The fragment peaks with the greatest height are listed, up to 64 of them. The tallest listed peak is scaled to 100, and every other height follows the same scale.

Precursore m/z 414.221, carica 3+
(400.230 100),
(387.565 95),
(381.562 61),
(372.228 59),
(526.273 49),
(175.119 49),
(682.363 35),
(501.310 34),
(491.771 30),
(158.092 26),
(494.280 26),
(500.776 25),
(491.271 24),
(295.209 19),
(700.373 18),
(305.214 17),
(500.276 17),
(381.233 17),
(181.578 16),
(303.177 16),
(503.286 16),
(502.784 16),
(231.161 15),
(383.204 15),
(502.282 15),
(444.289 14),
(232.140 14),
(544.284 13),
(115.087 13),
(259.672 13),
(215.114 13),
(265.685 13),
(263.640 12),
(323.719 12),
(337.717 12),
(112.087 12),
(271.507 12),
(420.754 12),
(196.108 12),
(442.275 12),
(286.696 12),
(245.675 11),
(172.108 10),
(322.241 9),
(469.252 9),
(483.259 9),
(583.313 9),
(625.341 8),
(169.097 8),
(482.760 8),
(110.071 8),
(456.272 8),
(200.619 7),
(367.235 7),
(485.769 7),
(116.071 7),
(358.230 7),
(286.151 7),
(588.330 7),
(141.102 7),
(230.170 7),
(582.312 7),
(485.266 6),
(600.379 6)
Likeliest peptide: (+304.21)-RGVGS(+79.97)PAGR
Est. probability: 99%
Calculated monoisotopic mass: 1239.6410 Da
Explained intensity: 53%
Backbone bonds with an ion: 7 of 8
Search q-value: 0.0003
From protein: Histone-lysine N-methyltransferase NSD2 (Nsd2, Q8BVE8)
Residues: 433-441
Organism: Mus musculus
Precursor neutral mass: 1239.641 Da
Stretches of unproven order: V3-G4
Peak identities: 400.230 y(4) | 381.562 precursor-H3PO4+++ | 372.228 b(5)-H3PO4++ | 526.273 y(6)-H3PO4 | 175.119 y(1) | 682.363 y(8)-H3PO4 | 501.310 b(2)-NH3 | 158.092 y(1)-NH3 | 305.214 tag ion | 303.177 y(3) | 231.161 b(1)++ | 383.204 y(4)-NH3 | 232.140 y(2) | 259.672 b(2)++ | 215.114 y(2)-NH3 | 263.640 y(6)-H3PO4++ | 337.717 b(4)++ | 112.087 R-NH3 immonium | 420.754 b(6)-H3PO4++ | 469.252 y(5)-H3PO4 | 625.341 y(7)-H3PO4 | 169.097 internal PA | 456.272 b(7)-H3PO4++ | 200.619 y(4)++ | 286.151 y(3)-NH3 | 141.102 internal PA-CO | 600.379 b(3)-NH3

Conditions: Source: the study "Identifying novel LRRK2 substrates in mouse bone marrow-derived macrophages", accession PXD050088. Source species: Mus musculus. Recorded for this sample: material: bone marrow-derived macrophages. Protease: trypsin. Mass spectrometer Orbitrap Eclipse, fragmentation HCD.